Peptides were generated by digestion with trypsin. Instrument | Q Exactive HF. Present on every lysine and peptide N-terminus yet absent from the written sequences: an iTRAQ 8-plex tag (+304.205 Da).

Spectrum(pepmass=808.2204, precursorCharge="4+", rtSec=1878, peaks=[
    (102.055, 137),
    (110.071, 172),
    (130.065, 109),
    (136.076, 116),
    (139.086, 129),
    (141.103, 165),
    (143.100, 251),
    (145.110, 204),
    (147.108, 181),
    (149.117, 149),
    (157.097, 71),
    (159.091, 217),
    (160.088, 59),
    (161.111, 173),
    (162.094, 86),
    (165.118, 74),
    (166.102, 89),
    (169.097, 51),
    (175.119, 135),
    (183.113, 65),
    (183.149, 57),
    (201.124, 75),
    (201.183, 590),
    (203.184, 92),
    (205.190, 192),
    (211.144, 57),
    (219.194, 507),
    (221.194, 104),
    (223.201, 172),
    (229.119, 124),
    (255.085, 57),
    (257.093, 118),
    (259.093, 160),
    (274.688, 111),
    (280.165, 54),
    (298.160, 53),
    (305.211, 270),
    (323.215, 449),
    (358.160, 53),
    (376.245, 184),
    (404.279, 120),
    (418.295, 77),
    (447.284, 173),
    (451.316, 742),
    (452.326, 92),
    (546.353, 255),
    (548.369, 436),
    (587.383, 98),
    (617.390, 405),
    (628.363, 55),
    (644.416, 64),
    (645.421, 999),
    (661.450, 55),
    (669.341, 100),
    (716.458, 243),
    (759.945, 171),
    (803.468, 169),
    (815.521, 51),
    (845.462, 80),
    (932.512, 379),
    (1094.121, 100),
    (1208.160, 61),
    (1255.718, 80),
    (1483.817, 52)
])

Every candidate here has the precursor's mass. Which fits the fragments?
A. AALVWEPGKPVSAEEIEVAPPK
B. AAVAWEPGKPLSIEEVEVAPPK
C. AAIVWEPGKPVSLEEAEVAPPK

B, which is AAVAWEPGKPLSIEEVEVAPPK. Per candidate, the matched b and y ions number 10 for A, 16 for B and 10 for C.

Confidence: 99%
Marked peaks:
m/z 451.316: y1
m/z 548.369: y2
m/z 274.688: y2++
m/z 645.421: y3
m/z 323.215: y3++
m/z 716.458: y4
m/z 815.521: y5
m/z 376.245: b1
m/z 447.284: b2
m/z 546.353: b3
m/z 617.390: b4
m/z 803.468: b5
m/z 932.512: b6
m/z 759.945: b9++
m/z 1094.121: b15++
m/z 1208.160: b17++
m/z 1483.817: y11-H2O
m/z 141.103: internal AP-CO
m/z 169.097: internal AP
m/z 183.113: internal LS-H2O
m/z 183.149: internal PL-CO
m/z 201.124: internal LS
m/z 211.144: internal PL
m/z 229.119: internal EV
m/z 259.093: internal EE
m/z 358.160: internal EEV
m/z 587.383: internal PGK
m/z 669.341: internal PLSIEE
m/z 102.055: immonium E
m/z 159.091: immonium W
m/z 305.211: cleaved tag